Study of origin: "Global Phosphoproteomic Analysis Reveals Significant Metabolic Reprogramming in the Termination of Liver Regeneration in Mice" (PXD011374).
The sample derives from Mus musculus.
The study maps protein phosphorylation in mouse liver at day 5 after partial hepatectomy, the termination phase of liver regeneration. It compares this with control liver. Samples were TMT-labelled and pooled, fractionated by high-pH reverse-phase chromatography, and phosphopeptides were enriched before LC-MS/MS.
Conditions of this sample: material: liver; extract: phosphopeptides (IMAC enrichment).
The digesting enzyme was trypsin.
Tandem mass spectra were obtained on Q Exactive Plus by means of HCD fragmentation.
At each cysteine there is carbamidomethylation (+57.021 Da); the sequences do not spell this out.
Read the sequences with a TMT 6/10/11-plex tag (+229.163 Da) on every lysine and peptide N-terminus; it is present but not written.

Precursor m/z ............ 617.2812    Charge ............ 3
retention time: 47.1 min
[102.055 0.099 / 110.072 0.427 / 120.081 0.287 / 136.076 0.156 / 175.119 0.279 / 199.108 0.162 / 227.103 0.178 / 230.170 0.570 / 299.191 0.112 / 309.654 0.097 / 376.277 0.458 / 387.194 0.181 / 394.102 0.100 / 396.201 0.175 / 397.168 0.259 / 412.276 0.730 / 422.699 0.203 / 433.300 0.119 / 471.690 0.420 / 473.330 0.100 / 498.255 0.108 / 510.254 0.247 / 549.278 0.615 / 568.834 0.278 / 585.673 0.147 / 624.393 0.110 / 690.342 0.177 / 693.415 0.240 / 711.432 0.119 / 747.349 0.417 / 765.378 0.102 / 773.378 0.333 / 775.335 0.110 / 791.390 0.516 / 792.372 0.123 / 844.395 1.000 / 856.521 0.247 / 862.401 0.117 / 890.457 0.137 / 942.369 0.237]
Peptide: S[+79.9663]LPTTVPES[+79.9663]PNYR
Conf.: very strong
Mods: phosphorylation on S1 and phosphorylation on S9 | Chemical formula: C72[13C]4H123N18[15N]O30P2 | Calculated monoisotopic mass: 1848.8263 Da | Bond coverage: 5 of 12 | Species: Mus musculus | Order not fixed by the main ion series: P3-V6, P7-S9, P10-Y12
Identified fragments:
102.055: immonium E
136.076: immonium Y
175.119: y(1)
199.108: int PT
227.103: int PE
230.170: tag ion
309.654: y(5)-H3PO4(2+)
394.102: int PES[+79.9663]
397.168: b(1)
412.276: b(2)-H3PO4
422.699: y(7)-H3PO4(2+)
471.690: y(7)(2+)
510.254: b(2)
549.278: y(4)
690.342: b(4)-H2O
711.432: b(5)-H3PO4
747.349: y(6)-H3PO4
791.390: b(5)-H2O
844.395: y(7)-H3PO4
890.457: b(6)-H2O
942.369: y(7)